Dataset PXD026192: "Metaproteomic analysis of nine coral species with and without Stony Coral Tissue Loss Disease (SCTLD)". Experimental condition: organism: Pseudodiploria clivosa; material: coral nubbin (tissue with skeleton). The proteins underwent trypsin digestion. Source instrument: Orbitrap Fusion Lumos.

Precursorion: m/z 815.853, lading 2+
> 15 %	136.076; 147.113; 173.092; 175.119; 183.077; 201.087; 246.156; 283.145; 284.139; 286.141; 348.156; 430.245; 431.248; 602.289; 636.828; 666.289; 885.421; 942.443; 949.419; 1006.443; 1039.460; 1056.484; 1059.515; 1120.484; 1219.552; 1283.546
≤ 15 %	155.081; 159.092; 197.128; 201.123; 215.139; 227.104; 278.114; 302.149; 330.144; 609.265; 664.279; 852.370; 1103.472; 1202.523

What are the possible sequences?
EAFYNGPWGTM[Oxidation]N[Deamidated]AR - 0.99

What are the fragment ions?
942.443 = y(9)-CH4SO | 136.076 = imm(Y) | 1056.484 = y(10)-CH4SO | 201.087 = b(2) | 246.156 = y(2) | 885.421 = y(8)-CH4SO | 1006.443 = y(9) | 666.289 = y(6) | 1120.484 = y(10) | 1219.552 = y(11)-CH4SO | 949.419 = y(8) | 175.119 = y(1) | 348.156 = b(3) | 602.289 = y(6)-CH4SO | 173.092 = a(2) | 284.139 = int PW | 1283.546 = y(11) | 183.077 = b(2)-H2O | 609.265 = y(5) | 159.092 = imm(W) | 664.279 = b(6)-H2O | 155.081 = int GP | 852.370 = y(7) | 330.144 = b(3)-H2O | 278.114 = int YN

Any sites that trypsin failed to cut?
No missed sites.

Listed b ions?
b2 and b3.

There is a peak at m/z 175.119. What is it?
You are looking at y(1) at m/z 175.119, which corresponds to the last residue (R), charge 1+.